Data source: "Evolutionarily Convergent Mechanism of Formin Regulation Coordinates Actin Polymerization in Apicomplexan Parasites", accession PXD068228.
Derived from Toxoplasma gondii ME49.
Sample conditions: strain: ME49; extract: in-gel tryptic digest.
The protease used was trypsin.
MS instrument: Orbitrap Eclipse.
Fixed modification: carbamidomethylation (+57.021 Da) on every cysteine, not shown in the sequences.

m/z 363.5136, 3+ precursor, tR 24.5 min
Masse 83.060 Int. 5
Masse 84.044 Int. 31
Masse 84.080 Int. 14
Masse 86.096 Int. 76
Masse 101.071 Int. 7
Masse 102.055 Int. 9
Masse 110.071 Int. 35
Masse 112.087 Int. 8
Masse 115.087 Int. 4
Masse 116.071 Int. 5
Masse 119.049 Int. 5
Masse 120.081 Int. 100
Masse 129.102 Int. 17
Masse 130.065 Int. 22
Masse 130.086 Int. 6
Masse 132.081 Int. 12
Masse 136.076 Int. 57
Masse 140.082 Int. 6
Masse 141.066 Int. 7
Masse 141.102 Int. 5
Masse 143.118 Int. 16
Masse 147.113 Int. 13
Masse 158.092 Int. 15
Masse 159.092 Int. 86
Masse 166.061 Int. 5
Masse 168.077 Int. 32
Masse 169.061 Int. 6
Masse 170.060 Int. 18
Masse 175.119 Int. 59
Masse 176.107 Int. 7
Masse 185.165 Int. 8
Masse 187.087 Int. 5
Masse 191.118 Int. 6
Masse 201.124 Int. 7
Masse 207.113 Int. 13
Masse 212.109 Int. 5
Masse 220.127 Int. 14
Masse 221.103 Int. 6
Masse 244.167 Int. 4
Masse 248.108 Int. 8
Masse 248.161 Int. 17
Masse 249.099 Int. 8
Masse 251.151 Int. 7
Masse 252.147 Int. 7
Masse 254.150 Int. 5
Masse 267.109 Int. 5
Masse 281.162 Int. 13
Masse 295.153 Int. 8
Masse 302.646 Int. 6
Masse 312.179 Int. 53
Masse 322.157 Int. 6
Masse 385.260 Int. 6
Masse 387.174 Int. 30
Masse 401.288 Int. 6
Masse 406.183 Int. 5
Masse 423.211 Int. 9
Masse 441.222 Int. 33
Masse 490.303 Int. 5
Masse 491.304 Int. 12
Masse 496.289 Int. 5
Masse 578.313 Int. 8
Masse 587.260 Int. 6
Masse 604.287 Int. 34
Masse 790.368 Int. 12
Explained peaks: 175.12 = y1; 312.18 = y2; 441.22 = y3; 604.29 = y4; 302.65 = y4²⁺; 790.37 = y5; 295.15 = y2-NH3; 423.21 = y3-H2O; 212.11 = y3-H2O²⁺; 587.26 = y4-NH3; 387.17 = y5-NH3²⁺; 168.08 = b2-H2O; 169.06 = b2-NH3; 281.16 = b3-H2O; 101.07 = a1; 158.09 = a2; 249.10 = int EH-H2O; 267.11 = int EH; 84.04 = imm. E-H2O; 86.10 = imm. L/I; 102.06 = imm. E; 110.07 = imm. H; 112.09 = imm. R-NH3; 136.08 = imm. Y; 159.09 = imm. W
Candidate: QGIWYEHR, high
PTMs: none
Elemental formula: C50H69N15O13
Bonds covered: 5 of 7
Protein's organism: Toxoplasma gondii
Measured neutral mass: 1087.519 Da
Residues the ladder does not order: Q1-I3